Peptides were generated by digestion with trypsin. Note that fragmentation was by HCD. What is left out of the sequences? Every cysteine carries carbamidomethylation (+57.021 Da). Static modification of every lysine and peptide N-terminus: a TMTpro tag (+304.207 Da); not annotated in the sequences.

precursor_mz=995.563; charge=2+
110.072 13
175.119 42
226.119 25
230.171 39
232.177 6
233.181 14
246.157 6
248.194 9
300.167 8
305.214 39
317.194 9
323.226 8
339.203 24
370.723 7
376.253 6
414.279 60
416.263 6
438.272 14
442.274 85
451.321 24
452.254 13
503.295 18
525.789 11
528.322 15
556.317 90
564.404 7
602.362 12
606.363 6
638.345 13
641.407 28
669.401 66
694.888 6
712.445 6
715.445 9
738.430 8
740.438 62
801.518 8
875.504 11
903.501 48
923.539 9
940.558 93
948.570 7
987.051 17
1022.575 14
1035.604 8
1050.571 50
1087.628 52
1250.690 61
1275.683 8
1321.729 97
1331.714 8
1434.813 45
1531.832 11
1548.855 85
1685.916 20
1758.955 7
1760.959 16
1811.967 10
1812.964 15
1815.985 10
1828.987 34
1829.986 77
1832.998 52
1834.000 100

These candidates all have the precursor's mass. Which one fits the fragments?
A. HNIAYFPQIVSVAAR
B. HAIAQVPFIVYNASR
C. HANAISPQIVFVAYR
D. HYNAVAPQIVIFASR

Final answer: A, HNIAYFPQIVSVAAR.

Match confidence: almost certain, 99%
Peak annotations: 110.072 (H immonium) | 175.119 (y1) | 226.119 (int(PQ)) | 246.157 (y2) | 300.167 (y3-NH3) | 305.214 (intact tag) | 317.194 (y3) | 339.203 (int(PQI)) | 414.279 (a1) | 416.263 (y4) | 438.272 (int(PQIV)) | 442.274 (b1) | 503.295 (y5) | 528.322 (a2) | 556.317 (b2) | 602.362 (y6) | 638.345 (b8(2+)) | 641.407 (a3) | 669.401 (b3) | 694.888 (b9(2+)) | 712.445 (a4) | 715.445 (y7) | 740.438 (b4) | 875.504 (a5) | 903.501 (b5) | 923.539 (y9-NH3) | 940.558 (y9) | 987.051 (parent-NH3(2+)) | 1022.575 (a6) | 1050.571 (b6) | 1087.628 (y10) | 1250.690 (y11) | 1275.683 (b8) | 1321.729 (y12) | 1434.813 (y13) | 1531.832 (y14-NH3) | 1548.855 (y14)